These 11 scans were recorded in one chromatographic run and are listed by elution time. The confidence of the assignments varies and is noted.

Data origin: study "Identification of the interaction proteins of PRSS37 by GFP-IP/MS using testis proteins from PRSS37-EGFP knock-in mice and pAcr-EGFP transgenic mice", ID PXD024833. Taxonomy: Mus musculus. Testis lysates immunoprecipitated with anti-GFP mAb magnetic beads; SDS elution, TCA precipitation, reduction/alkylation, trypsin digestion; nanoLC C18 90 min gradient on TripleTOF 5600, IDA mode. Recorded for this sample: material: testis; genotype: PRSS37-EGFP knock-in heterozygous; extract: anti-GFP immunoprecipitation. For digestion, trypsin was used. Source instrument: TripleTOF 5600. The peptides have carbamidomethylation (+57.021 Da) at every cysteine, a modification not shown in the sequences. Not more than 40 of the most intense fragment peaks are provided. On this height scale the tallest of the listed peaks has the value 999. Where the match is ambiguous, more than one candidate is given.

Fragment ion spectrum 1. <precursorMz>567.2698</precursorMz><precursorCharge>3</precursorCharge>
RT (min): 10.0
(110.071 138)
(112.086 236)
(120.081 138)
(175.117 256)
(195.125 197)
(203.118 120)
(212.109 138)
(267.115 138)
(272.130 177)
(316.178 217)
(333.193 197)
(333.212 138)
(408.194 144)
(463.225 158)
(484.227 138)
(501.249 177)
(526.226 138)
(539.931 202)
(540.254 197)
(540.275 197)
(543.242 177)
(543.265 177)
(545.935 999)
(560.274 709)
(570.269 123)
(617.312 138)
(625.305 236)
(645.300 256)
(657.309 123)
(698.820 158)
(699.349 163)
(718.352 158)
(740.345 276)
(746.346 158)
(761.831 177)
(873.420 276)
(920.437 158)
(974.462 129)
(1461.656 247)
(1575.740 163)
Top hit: RM[+15.9949]FGGSGTSSRPSSNR 0.90
Mods: oxidation on M2
Calculated monoisotopic mass: 1698.7856 Da
Observed mass: 1698.788 Da
Explained peaks: precursor-CH4SO^3 (545.935); y5 (560.274); y8-NH3 (873.420); y1 (175.117); imm. R-NH3 (112.086); y13^2 (625.305); y2-NH3 (272.130); b5-CH4SO (501.249); y5-NH3 (543.242); y6-NH3 (699.349); y4 (463.225); y14^2 (698.820); imm. F (120.081); y9-NH3 (974.462)

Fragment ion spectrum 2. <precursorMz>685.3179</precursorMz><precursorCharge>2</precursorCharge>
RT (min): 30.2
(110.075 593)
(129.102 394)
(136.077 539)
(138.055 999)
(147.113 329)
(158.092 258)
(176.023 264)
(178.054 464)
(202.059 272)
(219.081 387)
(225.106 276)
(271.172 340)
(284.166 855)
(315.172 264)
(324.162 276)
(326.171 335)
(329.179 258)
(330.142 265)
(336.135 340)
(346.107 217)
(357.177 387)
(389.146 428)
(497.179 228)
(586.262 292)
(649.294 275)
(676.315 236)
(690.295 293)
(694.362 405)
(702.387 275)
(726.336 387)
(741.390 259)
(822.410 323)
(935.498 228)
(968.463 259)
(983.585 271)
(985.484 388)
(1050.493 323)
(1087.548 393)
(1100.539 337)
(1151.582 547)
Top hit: AM[+15.9949]TDLQSM[+15.9949]LEAK 0.90
Mods: oxidation on M2 and oxidation on M8
Calculated monoisotopic mass: 1368.6265 Da
Observed mass: 1368.621 Da
Explained peaks: y10 (1151.582); y6 (694.362); y1-H2O (129.102); b2 (219.081); y1 (147.113); y7 (822.410); y9 (1050.493); y3-H2O (329.179); precursor-H2O^2 (676.315); y8 (935.498)

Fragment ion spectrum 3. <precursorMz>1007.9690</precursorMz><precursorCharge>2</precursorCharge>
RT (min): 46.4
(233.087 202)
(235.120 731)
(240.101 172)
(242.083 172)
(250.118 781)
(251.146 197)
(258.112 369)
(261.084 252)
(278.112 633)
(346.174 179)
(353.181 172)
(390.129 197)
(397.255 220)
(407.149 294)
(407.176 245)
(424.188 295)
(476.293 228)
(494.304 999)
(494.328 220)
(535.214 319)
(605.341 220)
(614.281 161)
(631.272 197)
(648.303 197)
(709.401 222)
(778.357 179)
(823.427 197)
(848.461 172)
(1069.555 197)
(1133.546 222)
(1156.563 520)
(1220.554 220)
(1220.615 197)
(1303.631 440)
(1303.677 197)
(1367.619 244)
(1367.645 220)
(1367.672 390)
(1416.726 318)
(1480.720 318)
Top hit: NYEQLFSYM[+15.9949]NSQPHLK 0.99
Mods: oxidation on M9
Calculated monoisotopic mass: 2013.9255 Da
Observed mass: 2013.923 Da
Explained peaks: y4 (494.304); a2 (250.118); int. PH (235.120); b2 (278.112); y11-CH4SO (1303.631); b4 (535.214); y12-CH4SO (1416.726); y12 (1480.720); b3 (407.149); b2-NH3 (261.084); y4-H2O (476.293); y6 (709.401); y9 (1133.546); y3 (397.255); y5-NH3 (605.341); y10 (1220.554); y11 (1367.645); b3-NH3 (390.129); b5-NH3 (631.272); b5 (648.303); y7 (823.427)

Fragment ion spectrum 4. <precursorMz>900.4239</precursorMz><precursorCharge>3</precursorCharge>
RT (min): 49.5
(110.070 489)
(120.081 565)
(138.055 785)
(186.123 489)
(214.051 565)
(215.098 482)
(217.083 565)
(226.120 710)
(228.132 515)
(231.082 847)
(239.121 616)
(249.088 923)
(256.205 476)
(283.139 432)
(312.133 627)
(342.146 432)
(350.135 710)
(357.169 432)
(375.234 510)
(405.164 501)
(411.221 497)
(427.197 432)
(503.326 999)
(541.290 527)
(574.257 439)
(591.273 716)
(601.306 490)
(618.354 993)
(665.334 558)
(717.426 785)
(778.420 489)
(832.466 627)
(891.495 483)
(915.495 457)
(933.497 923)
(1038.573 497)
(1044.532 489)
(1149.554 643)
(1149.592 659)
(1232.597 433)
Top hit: TM[+15.9949]TELNVESIGEETSETDVDSIRK 0.90
Mods: oxidation on M2
Calculated monoisotopic mass: 2698.2491 Da
Observed mass: 2698.250 Da
Explained peaks: y4 (503.326); y5 (618.354); b2 (249.088); y8 (933.497); b2-H2O (231.082); y6 (717.426); b3 (350.135); y10 (1149.592); y7 (832.466); y9-H2O (1044.532); y8-H2O (915.495); b5-H2O (574.257); y11-H2O (1232.597)

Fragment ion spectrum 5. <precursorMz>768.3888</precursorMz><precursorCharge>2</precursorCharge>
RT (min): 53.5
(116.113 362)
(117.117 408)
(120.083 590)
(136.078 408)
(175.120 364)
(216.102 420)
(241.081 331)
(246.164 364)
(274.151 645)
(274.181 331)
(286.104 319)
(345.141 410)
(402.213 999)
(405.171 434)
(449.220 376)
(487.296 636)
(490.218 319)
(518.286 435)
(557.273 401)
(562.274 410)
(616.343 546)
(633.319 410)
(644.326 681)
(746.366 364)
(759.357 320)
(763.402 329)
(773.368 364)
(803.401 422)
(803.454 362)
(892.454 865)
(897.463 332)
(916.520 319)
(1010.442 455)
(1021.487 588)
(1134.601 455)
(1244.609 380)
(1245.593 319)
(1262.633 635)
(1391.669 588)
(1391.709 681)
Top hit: SQEQFLGLDEELK 0.90
Mods: none
Calculated monoisotopic mass: 1534.7515 Da
Observed mass: 1534.763 Da
Explained peaks: y7^2 (402.213); imm. F (120.083); y4 (518.286); y7 (803.401); b2 (216.102); b3 (345.141); y5 (633.319); y8 (916.520)

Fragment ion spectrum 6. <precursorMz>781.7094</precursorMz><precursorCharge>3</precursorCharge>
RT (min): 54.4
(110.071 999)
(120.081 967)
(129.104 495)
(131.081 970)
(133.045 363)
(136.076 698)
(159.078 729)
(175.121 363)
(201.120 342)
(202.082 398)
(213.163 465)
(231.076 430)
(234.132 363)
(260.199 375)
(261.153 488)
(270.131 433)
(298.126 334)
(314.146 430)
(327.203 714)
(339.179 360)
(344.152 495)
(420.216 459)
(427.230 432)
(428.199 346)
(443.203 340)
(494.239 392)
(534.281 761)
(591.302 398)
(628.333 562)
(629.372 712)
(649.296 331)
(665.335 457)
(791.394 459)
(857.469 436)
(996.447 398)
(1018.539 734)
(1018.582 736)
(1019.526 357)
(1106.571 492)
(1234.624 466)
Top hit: SASNIDDVLGHHTSFLDNCLK 0.60
Observed mass: 2342.106 Da
Explained peaks: imm. H (110.071); a2 (131.081); imm. F (120.081); b2 (159.078); y2 (260.199); y5 (649.296)

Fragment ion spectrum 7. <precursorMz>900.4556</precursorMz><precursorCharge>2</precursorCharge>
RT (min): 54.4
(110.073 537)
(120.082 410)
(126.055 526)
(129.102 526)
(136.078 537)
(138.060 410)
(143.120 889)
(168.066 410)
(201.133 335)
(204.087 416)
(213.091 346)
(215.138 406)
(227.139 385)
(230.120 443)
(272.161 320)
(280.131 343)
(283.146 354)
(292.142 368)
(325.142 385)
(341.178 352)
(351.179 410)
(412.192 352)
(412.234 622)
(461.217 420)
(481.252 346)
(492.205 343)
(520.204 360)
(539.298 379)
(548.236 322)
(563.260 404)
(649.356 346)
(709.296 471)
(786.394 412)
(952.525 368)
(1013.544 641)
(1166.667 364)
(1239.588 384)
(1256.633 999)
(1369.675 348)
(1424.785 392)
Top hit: DPYSGNTISLFQAMKK 0.90
Mods: none
Calculated monoisotopic mass: 1798.8924 Da
Observed mass: 1798.897 Da
Explained peaks: imm. Y (136.078); y1-H2O (129.102); imm. F (120.082); y13 (1424.785); y8 (952.525); y10 (1166.667); b5 (520.204); b2 (213.091)

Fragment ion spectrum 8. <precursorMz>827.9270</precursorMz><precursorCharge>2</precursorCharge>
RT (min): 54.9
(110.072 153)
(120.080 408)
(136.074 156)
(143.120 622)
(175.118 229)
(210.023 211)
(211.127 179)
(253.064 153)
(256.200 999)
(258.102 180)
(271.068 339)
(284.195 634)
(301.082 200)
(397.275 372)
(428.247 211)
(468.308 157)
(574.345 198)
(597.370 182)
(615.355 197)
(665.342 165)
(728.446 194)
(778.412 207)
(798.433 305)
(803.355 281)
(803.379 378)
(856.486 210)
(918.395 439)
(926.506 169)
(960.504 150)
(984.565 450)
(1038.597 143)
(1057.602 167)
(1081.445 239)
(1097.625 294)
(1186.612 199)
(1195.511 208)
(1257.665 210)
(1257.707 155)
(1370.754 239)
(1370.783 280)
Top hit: GDAEGQLQQLQQALR 0.90
Mods: none
Calculated monoisotopic mass: 1653.8434 Da
Observed mass: 1653.839 Da
Explained peaks: y8 (984.565); y9 (1097.625); y1 (175.118); y7 (856.486); y5 (615.355); y6 (728.446)

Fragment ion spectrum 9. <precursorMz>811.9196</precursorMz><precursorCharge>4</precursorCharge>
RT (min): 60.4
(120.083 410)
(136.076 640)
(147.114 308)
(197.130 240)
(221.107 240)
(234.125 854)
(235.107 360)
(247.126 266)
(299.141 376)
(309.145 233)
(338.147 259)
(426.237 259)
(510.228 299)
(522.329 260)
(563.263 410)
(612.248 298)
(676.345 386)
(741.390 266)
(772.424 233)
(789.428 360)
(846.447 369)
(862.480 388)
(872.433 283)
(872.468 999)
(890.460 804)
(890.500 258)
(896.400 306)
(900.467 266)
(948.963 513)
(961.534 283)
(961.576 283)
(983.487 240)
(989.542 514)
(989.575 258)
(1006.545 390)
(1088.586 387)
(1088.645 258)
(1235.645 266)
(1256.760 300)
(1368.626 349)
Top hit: NRYEILTVVM[+15.9949]LPPEGEEEKTQSYYVIK 0.90
Mods: oxidation on M10
Calculated monoisotopic mass: 3243.6373 Da
Observed mass: 3243.649 Da
Explained peaks: b7-H2O (872.468); b7 (890.460); imm. Y (136.076); b8 (989.542); y16^2 (948.963); b4 (563.263); a7 (862.480); b5 (676.345); b6 (789.428); y1 (147.114); y7 (900.467); b10 (1235.645); y4 (522.329); y6 (772.424)

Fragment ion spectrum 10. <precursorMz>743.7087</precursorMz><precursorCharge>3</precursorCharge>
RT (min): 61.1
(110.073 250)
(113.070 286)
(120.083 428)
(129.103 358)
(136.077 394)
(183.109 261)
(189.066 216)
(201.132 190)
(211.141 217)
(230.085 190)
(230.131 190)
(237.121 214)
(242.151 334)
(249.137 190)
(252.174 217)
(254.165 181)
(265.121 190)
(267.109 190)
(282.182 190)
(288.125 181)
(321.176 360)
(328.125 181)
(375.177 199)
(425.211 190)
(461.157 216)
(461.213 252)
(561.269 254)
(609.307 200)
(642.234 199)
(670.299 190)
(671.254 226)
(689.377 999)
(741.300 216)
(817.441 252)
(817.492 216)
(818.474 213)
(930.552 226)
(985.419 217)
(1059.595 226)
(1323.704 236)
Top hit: GMIQVDDFTYEIKPLASSSK 0.90
Mods: none
Calculated monoisotopic mass: 2228.1035 Da
Observed mass: 2228.104 Da
Explained peaks: y7 (689.377); imm. Y (136.077); y3 (321.176); y12 (1323.704); y9 (930.552); y10 (1059.595); b2 (189.066)

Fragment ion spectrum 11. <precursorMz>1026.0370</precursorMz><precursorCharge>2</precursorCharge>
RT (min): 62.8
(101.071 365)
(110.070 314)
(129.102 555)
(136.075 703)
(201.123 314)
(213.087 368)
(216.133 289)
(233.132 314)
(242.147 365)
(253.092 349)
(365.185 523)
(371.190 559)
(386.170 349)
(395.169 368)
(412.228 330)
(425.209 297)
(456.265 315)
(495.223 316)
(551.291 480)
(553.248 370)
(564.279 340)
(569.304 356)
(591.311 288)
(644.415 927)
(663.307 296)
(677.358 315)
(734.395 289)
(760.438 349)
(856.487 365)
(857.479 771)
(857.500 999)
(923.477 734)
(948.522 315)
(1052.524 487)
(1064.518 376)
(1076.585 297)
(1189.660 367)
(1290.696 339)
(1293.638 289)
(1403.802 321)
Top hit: TADTSTALTLQITGLQASMK 0.90
Mods: none
Calculated monoisotopic mass: 2050.0616 Da
Observed mass: 2050.059 Da
Explained peaks: y1-H2O (129.102); y3 (365.185); y11 (1189.660); imm. Q (101.071); y5 (564.279); y12 (1290.696); y13 (1403.802); y6 (677.358); y9 (948.522); y10 (1076.585); y7 (734.395)